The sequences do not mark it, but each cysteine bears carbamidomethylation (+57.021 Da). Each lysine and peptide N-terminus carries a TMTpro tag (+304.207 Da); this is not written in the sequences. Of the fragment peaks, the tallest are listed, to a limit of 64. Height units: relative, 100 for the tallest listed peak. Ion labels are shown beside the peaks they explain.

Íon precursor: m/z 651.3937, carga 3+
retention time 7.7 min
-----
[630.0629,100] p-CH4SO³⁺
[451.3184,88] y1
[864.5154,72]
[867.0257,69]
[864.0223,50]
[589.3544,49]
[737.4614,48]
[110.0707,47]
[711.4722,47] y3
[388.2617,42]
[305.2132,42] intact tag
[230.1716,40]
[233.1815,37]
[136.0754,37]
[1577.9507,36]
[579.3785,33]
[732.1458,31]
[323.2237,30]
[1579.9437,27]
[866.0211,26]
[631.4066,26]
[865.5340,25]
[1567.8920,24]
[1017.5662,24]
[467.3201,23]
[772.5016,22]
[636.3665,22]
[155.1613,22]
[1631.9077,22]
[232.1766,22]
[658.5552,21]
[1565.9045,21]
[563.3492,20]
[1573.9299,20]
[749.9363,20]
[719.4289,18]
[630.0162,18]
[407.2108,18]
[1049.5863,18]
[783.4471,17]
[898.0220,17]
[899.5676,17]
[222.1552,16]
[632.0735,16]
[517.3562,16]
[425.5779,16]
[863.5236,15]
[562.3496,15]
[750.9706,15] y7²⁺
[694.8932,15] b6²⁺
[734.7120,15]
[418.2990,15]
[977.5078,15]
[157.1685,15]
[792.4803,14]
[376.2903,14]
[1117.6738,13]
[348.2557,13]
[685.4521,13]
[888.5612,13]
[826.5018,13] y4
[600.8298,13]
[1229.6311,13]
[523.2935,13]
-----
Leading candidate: M(ox)KLEDFIK
Conf.: 0.90
PTMs: oxidation on M1 | Molecular formula: C71[13C]21H153N13[15N]6O23S | Theoretical neutral mass: 1951.1634 Da | Error: -2.1 ppm | Share of listed intensity explained: 19% | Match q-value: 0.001 | Organism: Homo sapiens | Neutral mass: 1951.159 Da | Residues whose order the peaks leave open: K2-E4

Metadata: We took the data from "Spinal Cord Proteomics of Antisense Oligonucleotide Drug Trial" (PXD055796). Organism(s): Homo sapiens. Sample conditions: run type: fraction series; material: spinal cord tissue; extract: high-pH reversed-phase peptide fraction; fraction: 24. Cleavage enzyme: trypsin. Fragmentation: HCD; instrument: Orbitrap Astral.